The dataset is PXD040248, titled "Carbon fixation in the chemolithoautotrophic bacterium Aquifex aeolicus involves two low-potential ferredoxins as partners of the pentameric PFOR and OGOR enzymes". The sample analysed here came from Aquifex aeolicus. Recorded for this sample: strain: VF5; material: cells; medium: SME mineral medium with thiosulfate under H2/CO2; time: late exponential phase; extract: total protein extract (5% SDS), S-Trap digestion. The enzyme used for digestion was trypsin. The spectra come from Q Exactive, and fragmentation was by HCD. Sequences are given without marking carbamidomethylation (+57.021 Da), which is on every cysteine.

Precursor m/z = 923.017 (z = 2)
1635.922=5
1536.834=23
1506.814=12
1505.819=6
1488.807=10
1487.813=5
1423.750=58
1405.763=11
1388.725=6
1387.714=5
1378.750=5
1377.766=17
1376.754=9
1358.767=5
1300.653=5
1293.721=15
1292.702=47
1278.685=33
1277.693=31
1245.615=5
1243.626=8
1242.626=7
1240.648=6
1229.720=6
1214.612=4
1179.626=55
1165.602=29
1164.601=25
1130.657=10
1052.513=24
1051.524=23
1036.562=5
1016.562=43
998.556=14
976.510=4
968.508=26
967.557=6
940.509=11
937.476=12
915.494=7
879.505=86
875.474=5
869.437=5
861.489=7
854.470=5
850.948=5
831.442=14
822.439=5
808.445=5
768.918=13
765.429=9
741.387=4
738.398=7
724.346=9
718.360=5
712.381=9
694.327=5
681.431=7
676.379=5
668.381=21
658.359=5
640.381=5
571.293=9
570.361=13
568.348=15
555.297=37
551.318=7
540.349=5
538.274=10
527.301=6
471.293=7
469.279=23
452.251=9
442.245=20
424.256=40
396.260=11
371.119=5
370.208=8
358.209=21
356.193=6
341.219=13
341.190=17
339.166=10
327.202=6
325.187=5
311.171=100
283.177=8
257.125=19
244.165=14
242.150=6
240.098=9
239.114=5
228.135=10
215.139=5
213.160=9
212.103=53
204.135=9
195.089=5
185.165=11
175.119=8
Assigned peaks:
  185.165 a2
  213.160 b2
  244.165 y2
  341.219 b3
  358.209 y3
  452.251 b4-NH3
  469.279 b4
  471.293 y4
  540.349 a5
  551.318 b5-NH3
  568.348 b5
  681.431 b6
  765.429 y6
  937.476 y8
  1051.524 y9
  1164.601 y10
  1165.602 y10 isotope
  1277.693 y11
  1278.685 y11 isotope
  1358.767 y12-H2O
  1376.754 y12
  1487.813 b13
Best candidate: VLQQVIINGDFFINPK
Assignment confidence: 99%
Monoisotopic mass: 1844.0196 Da
Explained intensity: 22%
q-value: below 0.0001
Protein's organism: Aquifex aeolicus